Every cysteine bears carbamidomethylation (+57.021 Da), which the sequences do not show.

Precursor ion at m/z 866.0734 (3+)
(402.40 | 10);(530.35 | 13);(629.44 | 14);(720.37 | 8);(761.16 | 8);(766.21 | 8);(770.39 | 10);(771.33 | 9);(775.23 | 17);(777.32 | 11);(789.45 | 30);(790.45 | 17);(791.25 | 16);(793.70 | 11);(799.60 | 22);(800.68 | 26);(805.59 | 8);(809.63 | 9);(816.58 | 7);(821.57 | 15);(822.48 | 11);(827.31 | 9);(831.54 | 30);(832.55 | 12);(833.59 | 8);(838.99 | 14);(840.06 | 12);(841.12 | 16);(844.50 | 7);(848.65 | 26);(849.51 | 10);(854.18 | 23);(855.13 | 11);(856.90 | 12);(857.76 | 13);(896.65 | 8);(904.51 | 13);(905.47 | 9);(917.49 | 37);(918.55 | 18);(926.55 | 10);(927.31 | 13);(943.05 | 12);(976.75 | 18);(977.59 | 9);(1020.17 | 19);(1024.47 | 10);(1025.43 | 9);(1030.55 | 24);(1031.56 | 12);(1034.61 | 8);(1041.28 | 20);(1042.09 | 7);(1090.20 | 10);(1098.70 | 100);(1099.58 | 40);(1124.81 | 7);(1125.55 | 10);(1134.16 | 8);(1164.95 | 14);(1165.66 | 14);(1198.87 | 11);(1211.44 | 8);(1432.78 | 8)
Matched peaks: 402.40 = y(4) | 530.35 = y(5) +Q | 629.44 = y(6) +V | 789.45 = y(7) +C | 917.49 = y(8) +Q | 1030.55 = y(9) +L | 838.99 = y(15)^2+ | 896.65 = y(16)^2+ +D | 976.75 = y(17)^2+ +C | 1041.28 = y(18)^2+ +E | 1098.70 = y(19)^2+ +D | 1198.87 = y(21)^2+ +SI | 799.60 = y(21)^3+ | 805.59 = b(7) | 904.51 = b(16)^2+ | 1211.44 = b(22)^2+ | 831.54 = b(15)-H2O^2+ | 1124.81 = b(20)-H2O^2+ | 790.45 = y(7) 13C | 918.55 = y(8) 13C | 1031.56 = y(9) 13C
Candidate: AESIDECDNKFGSILQCVQAGVR [0.99]
Mods: only the fixed ones | Molecular formula: C107H174N32O39S2 | Calculated mass: 2595.2057 Da | Precursor error: -2.8 ppm | Intensity explained: 45% | Cleavages seen: 13 of 22 | Measured neutral mass: 2595.198 Da | Order not shown by the fragments: A1-E2, S3-I4, N9-I14, A20-V22

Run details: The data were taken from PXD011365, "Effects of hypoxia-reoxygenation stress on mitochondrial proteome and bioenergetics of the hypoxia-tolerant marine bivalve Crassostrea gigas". Species sampled: Magallana gigas. Conditions of this sample: material: gill mitochondria; extract: phosphoprotein-enriched mitochondrial proteins. Digestion was done with trypsin. MS2 resolution: low (0.5 m/z tolerance).